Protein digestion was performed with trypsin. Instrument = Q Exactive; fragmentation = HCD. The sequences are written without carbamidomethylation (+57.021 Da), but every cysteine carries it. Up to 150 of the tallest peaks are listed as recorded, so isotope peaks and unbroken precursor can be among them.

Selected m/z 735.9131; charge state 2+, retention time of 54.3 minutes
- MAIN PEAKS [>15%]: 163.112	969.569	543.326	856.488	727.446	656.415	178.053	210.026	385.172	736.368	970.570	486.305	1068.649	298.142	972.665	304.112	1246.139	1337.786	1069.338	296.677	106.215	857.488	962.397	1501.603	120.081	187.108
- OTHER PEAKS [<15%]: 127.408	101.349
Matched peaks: 187.108 (b2), 298.142 (b3-H2O), 304.112 (int SES), 385.172 (b4-H2O), 486.305 (y4), 543.326 (y5), 656.415 (y6), 727.446 (y7), 856.488 (y8), 857.488 (y8 isotope), 969.569 (y9), 970.570 (y9 isotope), 1068.649 (y10)
Leading candidate: VSESVLEALGPITR [high, 99%]
Mods: none | Chemical formula: C64H111N17O22 | Mass error: +1.8 ppm | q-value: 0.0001 | Measured neutral mass: 1469.812 Da | Order not fixed by the main ion series: V1-S2, E3-S4, P11-R14